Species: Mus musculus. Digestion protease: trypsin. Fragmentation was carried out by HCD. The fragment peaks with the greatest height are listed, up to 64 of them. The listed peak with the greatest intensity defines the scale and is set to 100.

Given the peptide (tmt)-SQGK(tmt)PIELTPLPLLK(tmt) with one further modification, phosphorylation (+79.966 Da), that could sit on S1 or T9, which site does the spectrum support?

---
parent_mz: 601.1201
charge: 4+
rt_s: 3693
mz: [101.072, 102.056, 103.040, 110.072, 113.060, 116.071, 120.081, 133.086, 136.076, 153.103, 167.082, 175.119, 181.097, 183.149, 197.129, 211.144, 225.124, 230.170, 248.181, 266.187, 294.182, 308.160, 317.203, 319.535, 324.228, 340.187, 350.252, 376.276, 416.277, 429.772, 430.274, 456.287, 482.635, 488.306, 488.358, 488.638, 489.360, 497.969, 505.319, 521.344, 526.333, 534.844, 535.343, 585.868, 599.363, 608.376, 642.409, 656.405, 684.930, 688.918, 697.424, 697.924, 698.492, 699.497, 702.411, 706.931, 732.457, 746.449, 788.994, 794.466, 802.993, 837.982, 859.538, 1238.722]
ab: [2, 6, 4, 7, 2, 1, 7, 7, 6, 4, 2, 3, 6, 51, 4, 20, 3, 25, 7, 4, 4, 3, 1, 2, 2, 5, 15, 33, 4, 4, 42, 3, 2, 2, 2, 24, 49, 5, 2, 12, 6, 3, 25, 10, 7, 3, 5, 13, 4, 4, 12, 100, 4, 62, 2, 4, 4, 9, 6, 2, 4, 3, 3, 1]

It sits on T9: (tmt)-SQGK(tmt)PIELT(ph)PLPLLK(tmt). T9, not S1, is consistent with b4++ at 430.274, b6++ at 535.343 and b8++ at 656.405.

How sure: 0.99
Annotation:
imm(Q) 101.072
imm(E) 102.056
internal-PI-CO 183.149
internal-PI 211.144
whole tag 230.170
b1 317.203
internal-LPL 324.228
internal-PIE 340.187
y4++ 350.252
y1 376.276
b4++ 430.274
y2 489.360
b6-H2O++ 526.333
b6++ 535.343
b8++ 656.405
b9-H3PO4++ 697.924
y4 699.497
b10-H3PO4++ 746.449
b11-H3PO4++ 802.993
b4 859.538